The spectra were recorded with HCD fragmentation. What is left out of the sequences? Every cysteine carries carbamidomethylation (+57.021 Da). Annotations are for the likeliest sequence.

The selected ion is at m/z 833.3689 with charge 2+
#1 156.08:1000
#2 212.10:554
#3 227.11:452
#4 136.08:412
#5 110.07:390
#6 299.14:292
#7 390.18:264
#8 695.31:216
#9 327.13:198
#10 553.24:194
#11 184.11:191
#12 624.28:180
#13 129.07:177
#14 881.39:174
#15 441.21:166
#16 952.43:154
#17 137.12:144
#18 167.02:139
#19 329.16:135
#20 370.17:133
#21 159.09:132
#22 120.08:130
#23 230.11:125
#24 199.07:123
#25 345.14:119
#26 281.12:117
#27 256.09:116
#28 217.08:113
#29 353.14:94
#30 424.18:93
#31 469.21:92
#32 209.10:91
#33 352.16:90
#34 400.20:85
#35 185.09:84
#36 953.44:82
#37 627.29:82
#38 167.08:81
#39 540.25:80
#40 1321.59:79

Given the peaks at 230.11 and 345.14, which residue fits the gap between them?
With a residue mass of 115.03, aspartate (D) matches the gap of 115.03.

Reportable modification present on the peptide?
No, none to report.

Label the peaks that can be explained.
156.08 → y1 +H
227.11 → y2 +A
390.18 → y3 +Y
553.24 → y4 +Y
624.28 → y5 +A
695.31 → y6 +A
881.39 → y7 +W
952.43 → y8 +A
1321.59 → y12
129.07 → b2 +AG
230.11 → b3 +T
345.14 → b4 +D
209.10 → y2-H2O
212.10 → b3-H2O
327.13 → b4-H2O
424.18 → b5-H2O
199.07 → int TD-H2O
217.08 → int TD
281.12 → int PNS-H2O
299.14 → int PNS
329.16 → int AAW
370.17 → int PNSA
400.20 → int AAWA
441.21 → int PNSAA
469.21 → int AAYY
627.29 → int PNSAAW
110.07 → imm. H
136.08 → imm. Y
159.09 → imm. W

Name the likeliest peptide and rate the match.
AGTDPNSAAWAAYYAH
Reliability: 99%
Lower-ranked matches: -

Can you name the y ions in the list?
y1, y2, y3, y4, y5, y6, y7, y8 and y12.